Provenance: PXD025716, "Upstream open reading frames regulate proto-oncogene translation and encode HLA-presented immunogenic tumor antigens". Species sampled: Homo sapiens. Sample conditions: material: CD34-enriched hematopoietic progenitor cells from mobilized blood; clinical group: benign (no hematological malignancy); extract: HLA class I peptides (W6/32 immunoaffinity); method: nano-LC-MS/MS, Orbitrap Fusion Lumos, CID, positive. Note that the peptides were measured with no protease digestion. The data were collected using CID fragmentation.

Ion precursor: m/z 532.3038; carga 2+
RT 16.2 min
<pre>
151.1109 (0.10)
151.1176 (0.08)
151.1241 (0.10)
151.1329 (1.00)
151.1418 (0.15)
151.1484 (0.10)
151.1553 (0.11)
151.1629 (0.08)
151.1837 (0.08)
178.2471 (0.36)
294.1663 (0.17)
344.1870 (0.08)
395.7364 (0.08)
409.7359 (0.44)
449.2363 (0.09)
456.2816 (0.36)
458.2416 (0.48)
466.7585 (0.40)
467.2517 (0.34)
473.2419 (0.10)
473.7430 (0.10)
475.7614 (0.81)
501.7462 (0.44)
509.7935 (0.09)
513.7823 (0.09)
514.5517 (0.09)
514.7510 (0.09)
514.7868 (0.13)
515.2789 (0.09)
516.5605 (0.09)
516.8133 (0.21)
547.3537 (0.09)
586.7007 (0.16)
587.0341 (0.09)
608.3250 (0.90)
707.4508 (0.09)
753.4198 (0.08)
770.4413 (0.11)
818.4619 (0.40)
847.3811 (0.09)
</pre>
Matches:
  HREGKPINL	firm, 99%
Formula: C46H78N16O13; Precursor mass error: -0.4 ppm; Intensity explained: 38%; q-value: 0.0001; From protein: Transcription factor ETV6 (ETV6, P41212); Species: Homo sapiens; Observed mass: 1062.593 Da; Residues the ladder does not order: H1-R2, E3-K5, P6-I7
Peak assignments:
294.1663 → b2
344.1870 → b6-18^2+
409.7359 → b7^2+
456.2816 → y4
458.2416 → b8-17^2+
466.7585 → b8^2+
608.3250 → b5
753.4198 → y7-17
770.4413 → y7
818.4619 → b7